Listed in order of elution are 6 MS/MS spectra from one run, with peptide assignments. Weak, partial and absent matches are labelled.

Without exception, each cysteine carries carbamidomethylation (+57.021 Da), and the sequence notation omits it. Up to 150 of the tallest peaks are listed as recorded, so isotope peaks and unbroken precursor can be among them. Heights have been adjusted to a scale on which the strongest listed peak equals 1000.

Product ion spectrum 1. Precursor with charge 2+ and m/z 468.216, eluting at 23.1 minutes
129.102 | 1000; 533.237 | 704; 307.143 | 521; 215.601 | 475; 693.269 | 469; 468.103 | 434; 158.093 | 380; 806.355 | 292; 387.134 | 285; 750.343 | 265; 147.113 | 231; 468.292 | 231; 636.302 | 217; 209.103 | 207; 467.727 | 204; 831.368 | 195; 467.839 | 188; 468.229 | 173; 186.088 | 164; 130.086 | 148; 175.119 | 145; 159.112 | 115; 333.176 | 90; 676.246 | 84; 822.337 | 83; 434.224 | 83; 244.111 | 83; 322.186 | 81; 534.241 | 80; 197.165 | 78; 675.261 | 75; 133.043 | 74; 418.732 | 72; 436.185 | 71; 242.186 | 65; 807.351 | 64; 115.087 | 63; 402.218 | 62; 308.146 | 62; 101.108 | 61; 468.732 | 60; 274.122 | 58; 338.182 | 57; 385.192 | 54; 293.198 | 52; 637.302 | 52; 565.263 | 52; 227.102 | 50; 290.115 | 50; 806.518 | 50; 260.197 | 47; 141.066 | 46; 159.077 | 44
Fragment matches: 147.11 -> y1 +K | 333.18 -> y3 +GE | 434.22 -> y4 +T | 565.26 -> y5 +M | 636.30 -> y6 +A | 750.34 -> y7 +N | 186.09 -> b2 +NA | 129.10 -> y1-H2O | 130.09 -> y1-NH3 | 209.10 -> y4-NH3++ | 158.09 -> a2 | 290.12 -> int MTG | 101.11 -> Imm-K | 637.30 -> y6 isotope
Plausible peptides:
- NANAMTGEK: 0.98
Precursor neutral mass: 934.417 Da
Residues whose order the peaks leave open: N1-A2, G7-E8

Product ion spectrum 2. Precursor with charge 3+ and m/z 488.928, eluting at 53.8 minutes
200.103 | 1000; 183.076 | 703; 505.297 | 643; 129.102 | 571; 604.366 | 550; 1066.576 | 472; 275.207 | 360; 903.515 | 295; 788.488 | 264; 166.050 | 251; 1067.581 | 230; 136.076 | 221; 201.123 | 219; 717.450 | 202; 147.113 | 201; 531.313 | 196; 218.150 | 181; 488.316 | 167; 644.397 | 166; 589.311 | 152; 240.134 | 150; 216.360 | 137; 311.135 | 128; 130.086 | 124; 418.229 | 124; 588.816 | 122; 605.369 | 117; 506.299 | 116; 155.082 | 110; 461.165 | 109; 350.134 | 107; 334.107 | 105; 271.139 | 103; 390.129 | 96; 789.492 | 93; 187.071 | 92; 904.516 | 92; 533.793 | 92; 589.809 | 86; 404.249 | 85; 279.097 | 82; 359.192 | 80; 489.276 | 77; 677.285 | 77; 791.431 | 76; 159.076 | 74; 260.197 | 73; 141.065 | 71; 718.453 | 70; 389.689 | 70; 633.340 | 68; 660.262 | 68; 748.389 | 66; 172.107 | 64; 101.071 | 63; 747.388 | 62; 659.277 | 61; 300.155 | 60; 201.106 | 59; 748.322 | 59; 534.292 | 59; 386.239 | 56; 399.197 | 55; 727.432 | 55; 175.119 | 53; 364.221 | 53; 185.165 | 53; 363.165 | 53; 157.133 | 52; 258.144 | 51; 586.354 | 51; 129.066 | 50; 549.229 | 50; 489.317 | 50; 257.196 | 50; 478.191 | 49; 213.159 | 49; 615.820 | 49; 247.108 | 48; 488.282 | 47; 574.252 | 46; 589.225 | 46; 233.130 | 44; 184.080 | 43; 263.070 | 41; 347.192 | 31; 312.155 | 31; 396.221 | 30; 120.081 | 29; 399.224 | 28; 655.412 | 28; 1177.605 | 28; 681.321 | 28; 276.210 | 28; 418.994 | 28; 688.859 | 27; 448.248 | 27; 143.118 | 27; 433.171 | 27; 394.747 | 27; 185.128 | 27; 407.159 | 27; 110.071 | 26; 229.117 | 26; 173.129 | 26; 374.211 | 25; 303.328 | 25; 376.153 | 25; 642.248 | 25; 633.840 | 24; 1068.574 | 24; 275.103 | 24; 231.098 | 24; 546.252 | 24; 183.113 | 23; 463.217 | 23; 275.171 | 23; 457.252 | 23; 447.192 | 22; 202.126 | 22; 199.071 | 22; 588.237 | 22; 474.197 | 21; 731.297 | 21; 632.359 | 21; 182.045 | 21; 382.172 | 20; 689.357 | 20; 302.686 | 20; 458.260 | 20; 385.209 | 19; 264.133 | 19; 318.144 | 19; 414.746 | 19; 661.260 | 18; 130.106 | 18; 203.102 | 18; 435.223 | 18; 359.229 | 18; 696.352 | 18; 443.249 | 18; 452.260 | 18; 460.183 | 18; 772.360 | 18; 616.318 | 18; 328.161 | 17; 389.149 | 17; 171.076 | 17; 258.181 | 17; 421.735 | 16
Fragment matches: 147.11 -> y1 +K | 260.20 -> y2 +I | 604.37 -> y5 +KSE | 302.69 -> y5++ | 717.45 -> y6 +L | 359.23 -> y6++ | 788.49 -> y7 +A | 394.75 -> y7++ | 549.23 -> b5 | 677.29 -> b6 +Q | 748.32 -> b7 +A | 129.10 -> y1-H2O | 130.09 -> y1-NH3 | 458.26 -> y4-H2O | 586.35 -> y5-H2O | 199.07 -> b2-NH3 | 659.28 -> b6-H2O | 660.26 -> b6-NH3 | 731.30 -> b7-NH3 | 101.07 -> Imm-Q | 120.08 -> Imm-F | 130.11 -> y1-H2O isotope | 605.37 -> y5 isotope | 661.26 -> b6-NH3 isotope | 718.45 -> y6 isotope | 789.49 -> y7 isotope
Plausible peptides:
- SQADFQALKSEIK: 0.80
- SAQDFQALKSEIK: 0.05
Precursor neutral mass: 1463.762 Da

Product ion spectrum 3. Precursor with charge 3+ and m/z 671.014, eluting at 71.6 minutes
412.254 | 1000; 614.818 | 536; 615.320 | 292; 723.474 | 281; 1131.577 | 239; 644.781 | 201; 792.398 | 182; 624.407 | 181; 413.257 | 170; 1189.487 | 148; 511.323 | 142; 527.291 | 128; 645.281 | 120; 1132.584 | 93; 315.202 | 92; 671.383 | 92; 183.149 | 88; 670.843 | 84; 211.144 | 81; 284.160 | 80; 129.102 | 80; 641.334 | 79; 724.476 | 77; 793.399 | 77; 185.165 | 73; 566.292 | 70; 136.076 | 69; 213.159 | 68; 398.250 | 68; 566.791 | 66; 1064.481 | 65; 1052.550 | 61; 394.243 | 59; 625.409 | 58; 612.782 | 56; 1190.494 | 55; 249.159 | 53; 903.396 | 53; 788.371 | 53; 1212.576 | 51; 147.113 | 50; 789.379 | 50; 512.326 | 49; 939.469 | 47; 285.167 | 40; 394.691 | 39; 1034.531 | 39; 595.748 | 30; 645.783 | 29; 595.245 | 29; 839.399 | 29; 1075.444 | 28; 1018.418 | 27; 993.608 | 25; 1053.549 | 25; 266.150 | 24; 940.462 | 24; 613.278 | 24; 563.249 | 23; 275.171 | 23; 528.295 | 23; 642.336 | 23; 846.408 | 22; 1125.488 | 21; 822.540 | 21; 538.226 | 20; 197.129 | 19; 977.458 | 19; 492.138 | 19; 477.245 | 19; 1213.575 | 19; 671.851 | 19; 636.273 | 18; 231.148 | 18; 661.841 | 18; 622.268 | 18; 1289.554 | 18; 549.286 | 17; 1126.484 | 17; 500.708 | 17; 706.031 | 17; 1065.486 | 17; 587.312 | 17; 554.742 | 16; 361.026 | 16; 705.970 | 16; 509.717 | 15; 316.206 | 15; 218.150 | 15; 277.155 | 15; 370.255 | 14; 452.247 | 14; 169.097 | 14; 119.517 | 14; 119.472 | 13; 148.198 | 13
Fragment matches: 147.11 -> y1 +K | 218.15 -> y2 +A | 315.20 -> y3 +P | 412.25 -> y4 +P | 511.32 -> y5 +V | 624.41 -> y6 +I | 398.25 -> b3 +RQL | 129.10 -> y1-H2O | 394.24 -> y4-H2O | 370.26 -> a3 | 266.15 -> int PPA | 492.14 -> int DNM(ox)D | 316.21 -> y3 isotope | 413.26 -> y4 isotope | 512.33 -> y5 isotope | 625.41 -> y6 isotope
Plausible peptides:
- RQLDNM(ox)DDGNVIIVPPAK: 0.75
- RQLDNM(ox)DDGNIVIVPPAK: 0.15
Precursor neutral mass: 2010.020 Da

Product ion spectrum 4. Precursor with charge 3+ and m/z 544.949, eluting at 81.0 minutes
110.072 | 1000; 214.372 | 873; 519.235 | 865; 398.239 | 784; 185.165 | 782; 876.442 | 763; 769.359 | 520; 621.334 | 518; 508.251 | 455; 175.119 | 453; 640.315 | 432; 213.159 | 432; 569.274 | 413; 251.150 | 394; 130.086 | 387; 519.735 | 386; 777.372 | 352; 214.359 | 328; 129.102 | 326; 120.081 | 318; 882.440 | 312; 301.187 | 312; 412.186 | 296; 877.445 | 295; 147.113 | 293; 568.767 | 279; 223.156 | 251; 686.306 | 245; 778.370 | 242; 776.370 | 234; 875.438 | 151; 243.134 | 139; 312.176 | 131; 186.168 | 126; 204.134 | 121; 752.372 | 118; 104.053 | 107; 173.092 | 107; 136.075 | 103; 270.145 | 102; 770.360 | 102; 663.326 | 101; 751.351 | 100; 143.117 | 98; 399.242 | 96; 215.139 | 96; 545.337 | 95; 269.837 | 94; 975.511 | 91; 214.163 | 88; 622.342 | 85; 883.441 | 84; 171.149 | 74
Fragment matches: 147.11 -> y1 +K | 204.13 -> y2 +G | 301.19 -> y3 +P | 398.24 -> y4 +P | 251.15 -> b2 +HL | 686.31 -> b6 | 412.19 -> b7++ +H | 519.24 -> b9++ +VD | 568.77 -> b10++ +V | 129.10 -> y1-H2O | 130.09 -> y1-NH3 | 223.16 -> a2 | 110.07 -> Imm-H | 120.08 -> Imm-F | 399.24 -> y4 isotope | 519.74 -> b9++ isotope
Plausible peptides:
- HLCFAGHVDVVPPGK: 0.99
Precursor neutral mass: 1631.825 Da
Residues whose order the peaks leave open: H1-L2, C3-G6, V8-D9

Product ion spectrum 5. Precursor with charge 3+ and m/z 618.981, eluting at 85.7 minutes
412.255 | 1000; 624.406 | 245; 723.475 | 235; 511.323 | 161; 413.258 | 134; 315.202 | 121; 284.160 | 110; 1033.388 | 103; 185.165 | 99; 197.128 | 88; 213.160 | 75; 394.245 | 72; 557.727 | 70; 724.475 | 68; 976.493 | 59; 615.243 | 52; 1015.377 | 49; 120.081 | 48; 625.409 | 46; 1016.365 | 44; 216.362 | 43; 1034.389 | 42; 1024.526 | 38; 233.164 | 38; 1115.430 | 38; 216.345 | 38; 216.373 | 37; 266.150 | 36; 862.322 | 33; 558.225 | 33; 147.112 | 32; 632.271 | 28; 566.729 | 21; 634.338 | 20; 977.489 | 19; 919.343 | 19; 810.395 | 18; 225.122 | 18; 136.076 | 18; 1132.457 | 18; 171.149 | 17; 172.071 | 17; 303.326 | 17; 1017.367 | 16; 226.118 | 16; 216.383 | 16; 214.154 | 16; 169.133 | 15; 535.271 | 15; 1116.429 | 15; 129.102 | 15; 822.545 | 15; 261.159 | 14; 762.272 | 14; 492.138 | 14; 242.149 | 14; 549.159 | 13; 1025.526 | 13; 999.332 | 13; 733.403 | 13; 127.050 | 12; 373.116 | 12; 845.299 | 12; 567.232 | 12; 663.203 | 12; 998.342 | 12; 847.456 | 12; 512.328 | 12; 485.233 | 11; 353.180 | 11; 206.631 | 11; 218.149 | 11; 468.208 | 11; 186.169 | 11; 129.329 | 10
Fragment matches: 147.11 -> y1 +K | 218.15 -> y2 +A | 315.20 -> y3 +P | 412.26 -> y4 +P | 206.63 -> y4++ | 511.32 -> y5 +V | 624.41 -> y6 +I | 723.48 -> y7 +V | 242.15 -> b2 +QL | 1132.46 -> b10 | 129.10 -> y1-H2O | 394.25 -> y4-H2O | 225.12 -> b2-NH3 | 1115.43 -> b10-NH3 | 214.15 -> a2 | 169.13 -> int VP-CO | 172.07 -> int GN | 185.17 -> int IV-CO | 197.13 -> int VP | 213.16 -> int IV | 266.15 -> int PPA | 492.14 -> int DNM(ox)D | 186.17 -> int IV-CO isotope | 413.26 -> y4 isotope | 512.33 -> y5 isotope | 625.41 -> y6 isotope | 724.48 -> y7 isotope | 1116.43 -> b10-NH3 isotope
Plausible peptides:
- QLDNM(ox)DDGNIVIVPPAK: 0.55
- QLDNM(ox)DDGNVIIVPPAK: 0.20
Precursor neutral mass: 1853.921 Da

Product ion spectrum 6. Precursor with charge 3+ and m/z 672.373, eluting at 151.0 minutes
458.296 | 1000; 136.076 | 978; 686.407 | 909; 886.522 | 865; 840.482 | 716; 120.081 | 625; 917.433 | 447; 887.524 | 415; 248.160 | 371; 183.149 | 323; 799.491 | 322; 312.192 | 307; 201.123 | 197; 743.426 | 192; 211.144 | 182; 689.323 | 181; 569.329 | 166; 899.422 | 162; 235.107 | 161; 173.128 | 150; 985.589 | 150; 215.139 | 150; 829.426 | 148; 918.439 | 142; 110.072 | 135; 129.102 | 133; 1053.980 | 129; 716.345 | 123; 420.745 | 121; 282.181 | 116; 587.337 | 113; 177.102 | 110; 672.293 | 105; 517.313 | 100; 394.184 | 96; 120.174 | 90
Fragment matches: no ion series assigned
Plausible peptides: unassigned
Precursor neutral mass: 2014.097 Da

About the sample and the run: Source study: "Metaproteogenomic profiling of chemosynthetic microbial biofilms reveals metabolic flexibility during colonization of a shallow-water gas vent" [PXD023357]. Sample details: organism: microbial mat metagenome (Epsilon- and Gammaproteobacteria); material: filamentous microbial biofilm; setting: shallow-water marine gas vent, about 3 m depth; extract: total protein, Laemmli buffer and urea, in-gel trypsin digest; method: label-free nanoLC-MS/MS, C18, Q Exactive HF, data-dependent acquisition. Digested with trypsin.